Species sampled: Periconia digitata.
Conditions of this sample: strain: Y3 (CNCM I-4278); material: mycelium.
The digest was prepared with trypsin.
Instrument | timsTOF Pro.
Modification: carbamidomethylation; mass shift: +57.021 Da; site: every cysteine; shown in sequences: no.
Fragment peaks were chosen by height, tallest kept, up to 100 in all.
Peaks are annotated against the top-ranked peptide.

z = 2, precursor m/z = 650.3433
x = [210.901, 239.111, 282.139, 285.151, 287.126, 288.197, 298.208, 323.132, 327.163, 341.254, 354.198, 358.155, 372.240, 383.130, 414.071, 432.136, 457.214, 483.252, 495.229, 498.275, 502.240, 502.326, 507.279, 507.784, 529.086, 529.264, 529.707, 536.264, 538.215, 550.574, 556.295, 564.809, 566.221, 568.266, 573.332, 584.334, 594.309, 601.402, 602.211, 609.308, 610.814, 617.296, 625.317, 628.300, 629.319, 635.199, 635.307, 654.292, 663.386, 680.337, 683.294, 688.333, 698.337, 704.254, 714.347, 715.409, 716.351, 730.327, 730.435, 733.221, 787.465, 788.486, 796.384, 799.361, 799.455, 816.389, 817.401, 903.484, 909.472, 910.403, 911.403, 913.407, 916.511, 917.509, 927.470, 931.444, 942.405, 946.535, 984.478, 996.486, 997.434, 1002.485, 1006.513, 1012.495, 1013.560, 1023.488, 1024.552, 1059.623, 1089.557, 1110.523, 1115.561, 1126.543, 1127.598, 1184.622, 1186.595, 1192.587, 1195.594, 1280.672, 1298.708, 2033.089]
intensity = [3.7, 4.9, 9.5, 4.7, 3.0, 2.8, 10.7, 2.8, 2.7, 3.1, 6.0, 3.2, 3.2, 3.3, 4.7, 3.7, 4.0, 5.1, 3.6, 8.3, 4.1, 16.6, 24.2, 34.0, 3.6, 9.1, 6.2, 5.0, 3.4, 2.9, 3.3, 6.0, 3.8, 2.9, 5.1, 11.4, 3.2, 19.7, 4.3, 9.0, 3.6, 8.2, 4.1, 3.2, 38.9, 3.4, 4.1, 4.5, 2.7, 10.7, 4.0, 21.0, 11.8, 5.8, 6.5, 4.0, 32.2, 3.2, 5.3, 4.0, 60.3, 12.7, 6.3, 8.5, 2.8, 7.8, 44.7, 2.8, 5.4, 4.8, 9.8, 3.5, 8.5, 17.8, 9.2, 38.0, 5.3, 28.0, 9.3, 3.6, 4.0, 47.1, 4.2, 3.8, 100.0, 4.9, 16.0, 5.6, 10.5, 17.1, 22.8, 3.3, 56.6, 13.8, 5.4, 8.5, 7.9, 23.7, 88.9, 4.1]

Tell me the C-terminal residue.
R = arginine.

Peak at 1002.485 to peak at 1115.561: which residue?
The spacing comes out at 113.076. That corresponds to leucine or isoleucine (L/I), residue mass 113.084.

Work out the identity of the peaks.
1002.485 y9, 817.401 y7, 629.319 y5, 931.444 y8, 716.351 y6, 1115.561 y10, 698.337 y6-H2O, 584.334 b6, 298.208 b3, 984.478 y9-H2O, 1186.595 y11, 457.214 y8-H2O 2+, 1012.495 b10, 358.155 int. EDL, 288.197 y2

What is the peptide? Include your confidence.
LALANTSPEDLR
How sure: 0.99
Alternatives: none
Probably mixed in: LGNPEGEVILTR, 2+, precursor 649.35. Ions: 285.151 b3, 568.266 b6, 601.402 y5, 730.435 y6, 787.465 y7, 1013.560 y9, 1127.598 y10, 1184.622 y11